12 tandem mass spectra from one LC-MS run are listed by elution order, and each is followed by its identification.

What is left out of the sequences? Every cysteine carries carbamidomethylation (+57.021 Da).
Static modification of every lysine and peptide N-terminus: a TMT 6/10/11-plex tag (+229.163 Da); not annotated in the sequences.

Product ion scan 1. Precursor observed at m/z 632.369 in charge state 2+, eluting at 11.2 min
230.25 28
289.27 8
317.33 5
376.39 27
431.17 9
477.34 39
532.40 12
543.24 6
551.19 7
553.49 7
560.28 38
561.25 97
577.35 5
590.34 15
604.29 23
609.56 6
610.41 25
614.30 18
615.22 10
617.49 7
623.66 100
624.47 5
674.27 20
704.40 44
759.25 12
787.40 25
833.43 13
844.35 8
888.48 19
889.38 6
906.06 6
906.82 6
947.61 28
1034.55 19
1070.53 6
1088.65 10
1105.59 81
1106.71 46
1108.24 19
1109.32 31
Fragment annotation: 376.39 (y1 +K); 477.34 (y2 +T); 590.34 (y3 +I); 704.40 (y4 +N); 833.43 (y5 +E); 947.61 (y6 +N); 317.33 (b1 +S); 431.17 (b2 +N); 560.28 (b3 +E); 674.27 (b4 +N); 787.40 (b5 +I); 888.48 (b6 +T); 543.24 (b3-NH3); 289.27 (a1); 532.40 (a3); 623.66 (parent-H2O++); 889.38 (b6 13C)
Rank 1: SNENITK (confident, 99%)
Modifications: only the fixed ones; Molecular formula: C48[13C]8H96N12[15N]2O18; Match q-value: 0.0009; Taxon: Mus musculus; Residues whose order the peaks leave open: none

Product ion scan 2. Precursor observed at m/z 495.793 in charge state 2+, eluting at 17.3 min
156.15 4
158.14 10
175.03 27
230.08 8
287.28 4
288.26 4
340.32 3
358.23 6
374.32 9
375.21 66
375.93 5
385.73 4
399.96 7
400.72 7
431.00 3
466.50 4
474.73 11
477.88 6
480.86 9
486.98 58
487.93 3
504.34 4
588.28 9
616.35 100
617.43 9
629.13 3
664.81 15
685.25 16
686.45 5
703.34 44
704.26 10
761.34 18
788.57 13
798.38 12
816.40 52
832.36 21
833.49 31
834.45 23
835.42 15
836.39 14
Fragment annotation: 175.03 (y1 +R); 288.26 (y2 +L); 375.21 (y3 +S); 504.34 (y4 +E); 287.28 (b1 +G); 374.32 (b2 +S); 616.35 (b4 +IE); 703.34 (b5 +S); 816.40 (b6 +L); 158.14 (y1-NH3); 358.23 (y3-NH3); 685.25 (b5-H2O); 798.38 (b6-H2O); 588.28 (a4); 486.98 (parent-H2O++); 686.45 (b5-H2O 13C)
Rank 1: GSIESLR (confident, 99%)
Modifications: only the fixed ones; Molecular formula: C39[13C]4H76N11[15N]O14; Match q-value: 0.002; Residues whose order the peaks leave open: none

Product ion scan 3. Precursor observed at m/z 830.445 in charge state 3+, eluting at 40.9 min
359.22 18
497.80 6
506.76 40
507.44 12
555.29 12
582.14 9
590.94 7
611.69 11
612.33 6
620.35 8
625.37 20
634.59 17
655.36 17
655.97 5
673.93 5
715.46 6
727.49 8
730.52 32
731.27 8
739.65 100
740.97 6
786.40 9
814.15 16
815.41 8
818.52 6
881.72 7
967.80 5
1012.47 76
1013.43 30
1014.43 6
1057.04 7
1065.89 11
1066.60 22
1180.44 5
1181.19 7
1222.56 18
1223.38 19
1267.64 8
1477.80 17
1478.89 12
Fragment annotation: 359.22 (y3 +PSR); 555.29 (y5 +PV); 786.40 (y8 +SGS); 1012.47 (y10 +PE); 1222.56 (y12 +PI); 611.69 (y12++); 655.36 (y13++ +S); 881.72 (y18++); 727.49 (b4); 590.94 (b9++); 1267.64 (b10 +S); 634.59 (b10++); 1065.89 (b19++); 673.93 (b11-H2O++); 1057.04 (b19-H2O++); 506.76 (y10++ or b7++); 625.37 (y6-NH3 or b10-H2O++); 730.52 (b12-H2O++ or y15-H2O++); 739.65 (y15++ or b12++); 1477.80 (b12 or y15); 1013.43 (y10 13C)
Rank 1: QLQQSPTPASPIPESGSPVPSR (probable, 90%)
Modifications: only the fixed ones; Molecular formula: C105[13C]4H178N29[15N]O36; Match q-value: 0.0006; Taxon: Mus musculus; Residues whose order the peaks leave open: Q1-Q4, S5-A9, P11-I12, P13-E14, S15-S17, P18-V19, P20-R22

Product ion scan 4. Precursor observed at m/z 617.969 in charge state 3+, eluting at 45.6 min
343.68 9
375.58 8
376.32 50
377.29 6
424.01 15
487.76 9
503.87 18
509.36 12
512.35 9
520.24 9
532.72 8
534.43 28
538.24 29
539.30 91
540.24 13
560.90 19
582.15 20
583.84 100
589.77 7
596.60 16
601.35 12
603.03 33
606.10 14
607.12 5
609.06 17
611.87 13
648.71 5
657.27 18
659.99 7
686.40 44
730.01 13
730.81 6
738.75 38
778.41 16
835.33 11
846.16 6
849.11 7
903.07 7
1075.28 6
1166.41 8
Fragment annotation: 376.32 (y1 +K); 539.30 (y2 +Y); 686.40 (y3 +F); 343.68 (y3++); 424.01 (y4++ +C); 509.36 (y6++ +GN); 538.24 (y7++ +G); 659.99 (y9++ +PF); 778.41 (b5); 835.33 (b6 +G); 503.87 (b8++ +GN); 1166.41 (b9 +C); 583.84 (b9++); 657.27 (b10++ +F); 738.75 (b11++ +Y); 730.01 (b11-H2O++); 377.29 (y1 13C); 540.24 (y2 13C)
Rank 1: GSCPFGGNCFYK (confident, 99%)
Modifications: only the fixed ones; Molecular formula: C77[13C]8H124N18[15N]2O22S2; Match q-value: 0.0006; Residues whose order the peaks leave open: G1-C3, P4-F5, G7-N8

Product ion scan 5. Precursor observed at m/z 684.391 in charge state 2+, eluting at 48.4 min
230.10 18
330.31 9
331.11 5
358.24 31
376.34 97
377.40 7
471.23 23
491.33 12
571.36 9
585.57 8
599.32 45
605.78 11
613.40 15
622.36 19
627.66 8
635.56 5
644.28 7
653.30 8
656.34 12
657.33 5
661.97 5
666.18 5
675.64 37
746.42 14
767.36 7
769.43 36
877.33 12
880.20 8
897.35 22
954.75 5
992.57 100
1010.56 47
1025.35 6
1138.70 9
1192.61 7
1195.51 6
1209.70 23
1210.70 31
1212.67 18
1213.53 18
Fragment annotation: 376.34 (y1 +K); 491.33 (y2 +D); 622.36 (y3 +M); 769.43 (y4 +F); 897.35 (y5 +Q); 1010.56 (y6 +L); 358.24 (b1 +Q); 471.23 (b2 +L); 599.32 (b3 +Q); 746.42 (b4 +F); 992.57 (b6 +MD); 330.31 (a1); 571.36 (a3); 675.64 (parent-H2O++); 377.40 (y1 13C)
Rank 1: QLQFMDK (confident, 99%)
Modifications: only the fixed ones; Molecular formula: C56[13C]8H104N12[15N]2O16S; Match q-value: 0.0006; Taxon: Mus musculus; Residues whose order the peaks leave open: none

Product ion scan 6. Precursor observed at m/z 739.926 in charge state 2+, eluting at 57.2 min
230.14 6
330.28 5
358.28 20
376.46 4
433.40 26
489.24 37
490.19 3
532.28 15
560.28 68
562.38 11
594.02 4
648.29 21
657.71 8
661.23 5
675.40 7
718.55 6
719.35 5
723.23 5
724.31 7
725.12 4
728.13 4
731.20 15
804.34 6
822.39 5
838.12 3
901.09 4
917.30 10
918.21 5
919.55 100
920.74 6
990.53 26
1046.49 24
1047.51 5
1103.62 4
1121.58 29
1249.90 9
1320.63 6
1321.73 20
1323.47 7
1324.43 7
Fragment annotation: 433.40 (y2 +GK); 562.38 (y3 +E); 675.40 (y4 +L); 822.39 (y5 +F); 919.55 (y6 +P); 990.53 (y7 +A); 1121.58 (y8 +M); 489.24 (b2 +QM); 560.28 (b3 +A); 804.34 (b5 +PF); 917.30 (b6 +L); 1046.49 (b7 +E); 330.28 (a1); 532.28 (a3); 358.28 (b1 or y1-H2O); 731.20 (parent-H2O++); 490.19 (b2 13C); 918.21 (b6 13C); 920.74 (y6 13C); 1047.51 (b7 13C)
Rank 1: QMAPFLEGK (confident, 99%)
Modifications: only the fixed ones; Molecular formula: C62[13C]8H113N13[15N]2O17S; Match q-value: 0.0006; Taxon: Mus musculus; Residues whose order the peaks leave open: G8-K9

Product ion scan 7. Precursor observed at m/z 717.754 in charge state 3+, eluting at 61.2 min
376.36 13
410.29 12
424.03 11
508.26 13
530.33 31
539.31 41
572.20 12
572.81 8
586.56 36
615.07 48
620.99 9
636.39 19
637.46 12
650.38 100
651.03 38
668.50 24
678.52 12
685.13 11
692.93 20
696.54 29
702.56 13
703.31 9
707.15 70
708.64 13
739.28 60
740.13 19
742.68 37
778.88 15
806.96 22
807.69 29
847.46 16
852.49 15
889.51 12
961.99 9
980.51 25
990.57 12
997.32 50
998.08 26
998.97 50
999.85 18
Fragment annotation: 376.36 (y1 +K); 539.31 (y2 +Y); 739.28 (y4 +AE); 852.49 (y5 +I); 980.51 (y7 +GA); 847.46 (b3 +EMK); 586.56 (b6++ +PNL); 615.07 (b7++ +G); 650.38 (b8++ +A); 707.15 (b9++ +I); 742.68 (b10++ +A); 806.96 (b11++ +E); 740.13 (y4 13C)
Rank 1: EMKPNLGAIAEYK (confident, 99%)
Modifications: only the fixed ones; Molecular formula: C89[13C]12H166N19[15N]3O26S; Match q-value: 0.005; Residues whose order the peaks leave open: E1-K3, P4-L6

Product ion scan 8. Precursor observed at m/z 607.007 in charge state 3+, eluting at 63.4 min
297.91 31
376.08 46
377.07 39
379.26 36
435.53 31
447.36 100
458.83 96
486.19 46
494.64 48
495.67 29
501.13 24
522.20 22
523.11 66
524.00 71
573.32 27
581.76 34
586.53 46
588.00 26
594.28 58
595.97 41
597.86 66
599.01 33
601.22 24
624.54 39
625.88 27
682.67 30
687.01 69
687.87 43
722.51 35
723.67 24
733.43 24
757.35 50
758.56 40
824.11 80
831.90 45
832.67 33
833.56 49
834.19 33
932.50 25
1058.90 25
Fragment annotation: 376.08 (y1 +K); 447.36 (y2 +A); 594.28 (y3 +M[+15.9949]); 757.35 (y4 +Y); 494.64 (y6++ +TE); 733.43 (b5); 687.01 (b10++); 722.51 (b11++ +A); 601.22 (parent-H2O+++)
Rank 1: GGLYIVTEYM[+15.9949]AK (confident, 99%)
Modifications: oxidation on M10; Molecular formula: C78[13C]8H137N15[15N]2O23S; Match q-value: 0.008; Residues whose order the peaks leave open: G1-I5, T7-E8

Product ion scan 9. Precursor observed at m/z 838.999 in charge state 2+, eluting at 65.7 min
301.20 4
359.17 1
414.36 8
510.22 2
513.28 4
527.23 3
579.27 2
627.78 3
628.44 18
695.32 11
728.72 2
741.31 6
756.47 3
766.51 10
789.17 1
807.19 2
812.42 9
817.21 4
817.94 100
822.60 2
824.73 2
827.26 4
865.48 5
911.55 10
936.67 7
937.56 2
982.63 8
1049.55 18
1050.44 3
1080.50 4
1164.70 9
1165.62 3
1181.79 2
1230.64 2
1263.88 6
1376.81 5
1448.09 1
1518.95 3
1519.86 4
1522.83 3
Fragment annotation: 359.17 (y3 +PSR); 527.23 (y5 +PA); 695.32 (y7 +PA); 766.51 (y8 +A); 865.48 (y9 +V); 936.67 (y10 +A); 1049.55 (y11 +L); 1164.70 (y12 +D); 1263.88 (y13 +V); 1376.81 (y14 +L); 301.20 (b1 +A); 414.36 (b2 +L); 513.28 (b3 +V); 628.44 (b4 +D); 741.31 (b5 +L); 812.42 (b6 +A); 911.55 (b7 +V); 982.63 (b8 +A); 510.22 (y5-NH3); 937.56 (y10 13C); 1050.44 (y11 13C); 1165.62 (y12 13C)
Rank 1: ALVDLAVAPAPAPSR (confident, 99%)
Modifications: only the fixed ones; Molecular formula: C73[13C]4H130N19[15N]O21; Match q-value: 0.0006; Taxon: Mus musculus; Residues whose order the peaks leave open: P9-A10, P11-A12, P13-R15

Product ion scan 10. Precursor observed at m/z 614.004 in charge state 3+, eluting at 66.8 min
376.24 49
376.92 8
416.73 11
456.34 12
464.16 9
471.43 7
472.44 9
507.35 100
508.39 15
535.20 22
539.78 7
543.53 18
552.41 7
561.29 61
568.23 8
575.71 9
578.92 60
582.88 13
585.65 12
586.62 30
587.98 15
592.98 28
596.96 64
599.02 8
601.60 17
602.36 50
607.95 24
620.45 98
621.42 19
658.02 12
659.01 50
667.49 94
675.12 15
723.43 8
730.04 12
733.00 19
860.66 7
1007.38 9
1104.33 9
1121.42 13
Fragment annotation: 376.24 (y1 +K); 507.35 (y2 +M); 620.45 (y3 +L); 456.34 (b2 +LL); 543.53 (b3 +S); 860.66 (b6 +DSD); 1007.38 (b7 +M[+15.9949]); 1121.42 (b8 +N); 561.29 (b8++); 667.49 (b10++ +VL); 733.00 (b11++ +M); 602.36 (y3-H2O); 582.88 (y8-H2O++); 552.41 (b8-H2O++); 607.95 (parent-H2O+++); 508.39 (y2 13C); 621.42 (y3 13C)
Rank 1: LLSDSDM[+15.9949]NVLMK (confident, 99%)
Modifications: oxidation on M7; Molecular formula: C73[13C]8H140N16[15N]2O25S2; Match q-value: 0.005; Taxon: Mus musculus; Residues whose order the peaks leave open: L1-L2, D4-D6

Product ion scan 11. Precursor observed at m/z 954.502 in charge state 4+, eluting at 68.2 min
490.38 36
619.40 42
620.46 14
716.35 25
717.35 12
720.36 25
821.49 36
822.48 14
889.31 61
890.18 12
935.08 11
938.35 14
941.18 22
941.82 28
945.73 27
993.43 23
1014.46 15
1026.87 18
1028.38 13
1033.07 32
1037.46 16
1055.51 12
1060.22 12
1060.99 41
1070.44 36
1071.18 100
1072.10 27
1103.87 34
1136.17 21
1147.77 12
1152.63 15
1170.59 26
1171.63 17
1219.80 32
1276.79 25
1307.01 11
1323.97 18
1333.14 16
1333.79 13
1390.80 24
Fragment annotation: 490.38 (y2 +NK); 619.40 (y3 +E); 720.36 (y4 +T); 821.49 (y5 +T); 1037.46 (y7 +SE); 716.35 (b5); 1170.59 (b10); 1070.44 (b19++); 1333.14 (b24++); 1152.63 (b10-H2O); 1014.46 (b18++ or a9); 620.46 (y3 13C); 717.35 (b5 13C); 822.48 (y5 13C); 1171.63 (b10 13C)
Rank 1: AESQAPAASQPSEPHPVLIPSININSETTENK (probable, 90%)
Modifications: only the fixed ones; Molecular formula: C159[13C]8H270N42[15N]2O57; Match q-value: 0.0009; Taxon: Mus musculus; Residues whose order the peaks leave open: A1-A5, P6-Q10, P11-I19, P20-I24, S26-E27, N31-K32

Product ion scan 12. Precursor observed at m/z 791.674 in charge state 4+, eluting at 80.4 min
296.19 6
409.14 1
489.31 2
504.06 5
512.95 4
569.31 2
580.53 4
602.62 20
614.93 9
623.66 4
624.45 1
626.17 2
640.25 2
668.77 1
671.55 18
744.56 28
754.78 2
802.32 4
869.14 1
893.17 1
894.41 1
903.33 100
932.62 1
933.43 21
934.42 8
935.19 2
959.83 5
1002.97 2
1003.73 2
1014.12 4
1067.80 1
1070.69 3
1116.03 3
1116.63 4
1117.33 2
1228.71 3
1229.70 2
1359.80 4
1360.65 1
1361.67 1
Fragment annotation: 512.95 (y7++); 903.33 (y14++); 602.62 (y14+++); 959.83 (y15++ +L); 640.25 (y15+++); 1116.03 (y18++ +PES); 744.56 (y18+++); 802.32 (b6); 933.43 (b7 +M); 1359.80 (b11); 1014.12 (b17++); 1070.69 (b18++ +L); 1228.71 (b10-H2O); 614.93 (b10-H2O++); 671.55 (b11-H2O++); 934.42 (b7 13C); 1229.70 (b10-H2O 13C); 1360.65 (b11 13C)
Rank 1: AVASEDMPESLPEAEQLLQQHAAIK (confident, 99%)
Modifications: only the fixed ones; Molecular formula: C132[13C]8H229N33[15N]2O45S; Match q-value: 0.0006; Taxon: Mus musculus; Residues whose order the peaks leave open: A1-D6, P8-S10, P12-L17, Q19-K25

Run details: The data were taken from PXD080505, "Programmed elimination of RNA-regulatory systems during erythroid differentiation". Organisms in this study: Homo sapiens and Mus musculus. Sample details: material: sorted blood reticulocytes; method: TMT multiplexed, SPS-MS3 with FAIMS; fraction: BPRP fraction 12. Proteins were proteolysed with trypsin. MS2 fragmentation method: CID. MS2 resolution: low (0.5 m/z tolerance).